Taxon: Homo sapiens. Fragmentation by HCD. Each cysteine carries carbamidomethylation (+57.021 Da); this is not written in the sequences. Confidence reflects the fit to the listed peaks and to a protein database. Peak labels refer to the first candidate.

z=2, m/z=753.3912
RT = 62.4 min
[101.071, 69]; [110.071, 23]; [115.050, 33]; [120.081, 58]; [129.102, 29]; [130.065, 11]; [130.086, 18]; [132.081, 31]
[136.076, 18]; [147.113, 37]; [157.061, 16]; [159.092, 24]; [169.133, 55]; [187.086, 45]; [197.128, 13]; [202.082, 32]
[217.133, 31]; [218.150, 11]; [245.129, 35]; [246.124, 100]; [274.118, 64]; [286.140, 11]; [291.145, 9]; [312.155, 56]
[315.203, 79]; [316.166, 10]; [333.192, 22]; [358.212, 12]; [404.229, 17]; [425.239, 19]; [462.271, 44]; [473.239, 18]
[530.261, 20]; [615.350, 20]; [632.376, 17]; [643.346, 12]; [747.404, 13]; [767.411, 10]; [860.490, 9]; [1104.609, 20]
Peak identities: 101.07 immonium Q, 120.08 immonium F, 129.10 y_1-H2O, 130.09 y_1-NH3, 147.11 y_1, 159.09 immonium W, 217.13 internal-PF-CO, 218.15 y_2, 245.13 internal-PF, 246.12 a_2, 274.12 b_2, 286.14 internal-LDG, 315.20 y_3, 316.17 internal-FPA, 358.21 internal-PFL, 462.27 y_4, 473.24 internal-PFLD, 530.26 internal-PFLDG, 615.35 y_6-NH3, 632.38 y_6, 643.35 internal-PFLDGI, 747.40 y_7, 860.49 y_8, 1104.61 y_10
Hits:
#1 SWQPFLDGIFPAK (0.99)
Backbone bonds with an ion: 9 of 12
Organism: Homo sapiens
Neutral mass: 1504.768 Da
Stretches of unproven order: S1-W2, P4-F5, G8-I9